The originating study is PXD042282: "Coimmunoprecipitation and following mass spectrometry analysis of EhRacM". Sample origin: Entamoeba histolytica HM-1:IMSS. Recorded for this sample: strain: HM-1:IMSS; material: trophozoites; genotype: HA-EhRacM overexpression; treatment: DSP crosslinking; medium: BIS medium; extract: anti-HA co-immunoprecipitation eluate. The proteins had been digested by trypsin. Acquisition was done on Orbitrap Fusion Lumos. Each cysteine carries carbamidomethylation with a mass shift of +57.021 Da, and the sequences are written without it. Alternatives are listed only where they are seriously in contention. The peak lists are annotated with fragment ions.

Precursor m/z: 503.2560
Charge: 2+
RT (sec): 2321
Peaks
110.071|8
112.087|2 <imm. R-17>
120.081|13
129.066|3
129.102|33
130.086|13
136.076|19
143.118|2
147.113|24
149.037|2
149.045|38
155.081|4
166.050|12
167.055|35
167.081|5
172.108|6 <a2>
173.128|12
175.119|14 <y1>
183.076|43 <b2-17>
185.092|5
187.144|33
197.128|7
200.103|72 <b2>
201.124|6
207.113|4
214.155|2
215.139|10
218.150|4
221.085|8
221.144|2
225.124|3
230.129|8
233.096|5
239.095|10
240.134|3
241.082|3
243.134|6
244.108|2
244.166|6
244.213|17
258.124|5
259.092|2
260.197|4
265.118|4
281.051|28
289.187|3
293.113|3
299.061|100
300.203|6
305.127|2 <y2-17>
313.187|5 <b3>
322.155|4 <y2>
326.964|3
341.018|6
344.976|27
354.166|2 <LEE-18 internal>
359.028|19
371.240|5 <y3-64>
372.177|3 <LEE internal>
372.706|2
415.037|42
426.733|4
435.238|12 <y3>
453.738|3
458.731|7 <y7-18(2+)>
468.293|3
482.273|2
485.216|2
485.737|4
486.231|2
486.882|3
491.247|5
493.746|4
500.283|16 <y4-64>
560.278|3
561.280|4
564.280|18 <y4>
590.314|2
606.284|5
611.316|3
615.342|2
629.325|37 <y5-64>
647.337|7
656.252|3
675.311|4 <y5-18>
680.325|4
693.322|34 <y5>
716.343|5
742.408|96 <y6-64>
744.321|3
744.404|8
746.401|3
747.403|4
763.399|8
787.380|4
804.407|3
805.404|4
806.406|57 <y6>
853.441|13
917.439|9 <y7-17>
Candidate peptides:
1. AQLEELM[Oxidation]R (99%)
Mods: oxidation on M7
Molecular formula: C41H72N12O15S
Precursor error: +1.4 ppm
Observed mass: 1004.497 Da